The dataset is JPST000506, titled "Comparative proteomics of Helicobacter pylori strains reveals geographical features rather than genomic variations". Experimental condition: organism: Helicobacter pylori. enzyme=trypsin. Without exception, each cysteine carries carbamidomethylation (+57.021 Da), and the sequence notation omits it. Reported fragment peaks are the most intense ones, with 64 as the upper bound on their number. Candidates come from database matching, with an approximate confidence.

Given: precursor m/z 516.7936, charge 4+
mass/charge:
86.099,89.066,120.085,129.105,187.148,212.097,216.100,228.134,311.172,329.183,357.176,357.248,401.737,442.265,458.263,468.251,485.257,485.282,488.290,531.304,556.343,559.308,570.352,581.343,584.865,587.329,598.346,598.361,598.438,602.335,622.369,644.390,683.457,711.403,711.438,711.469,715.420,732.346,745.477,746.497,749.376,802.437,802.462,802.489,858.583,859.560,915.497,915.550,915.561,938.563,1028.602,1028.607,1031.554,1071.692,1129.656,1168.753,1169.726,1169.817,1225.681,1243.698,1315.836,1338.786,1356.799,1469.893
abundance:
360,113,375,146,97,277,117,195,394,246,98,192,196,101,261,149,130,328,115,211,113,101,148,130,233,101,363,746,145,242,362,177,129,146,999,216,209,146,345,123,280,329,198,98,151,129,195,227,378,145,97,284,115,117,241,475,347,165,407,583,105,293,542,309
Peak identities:
  1168.753 y(10)
  86.099 imm L/I
  749.376 b(6)
  602.335 b(5)
  584.865 y(10)++
  228.134 b(2)
  357.248 y(3)
  858.583 y(7)
  129.105 y(1)-H2O
  732.346 b(6)-NH3
  598.438 y(5)
  1071.692 y(9)
  488.290 b(4)
  1315.836 y(11)
Candidates, best first:
- INLFNM[Oxidation]FPNVIFLKPLK (80%)
- INLFNM[Oxidation]FPNVIFIKPLK (20%)
Leucine and isoleucine cannot be told apart here.
Observed mass: 2063.145 Da
Likely co-fragmented peptide: KLNEIILNTILSALNNRK, 4+, precursor 517.56. Ions: y(4) 531.304, b(5) 598.361, y(5) 644.390, y(7) 802.462, y(12) 1356.799, y(13) 1469.893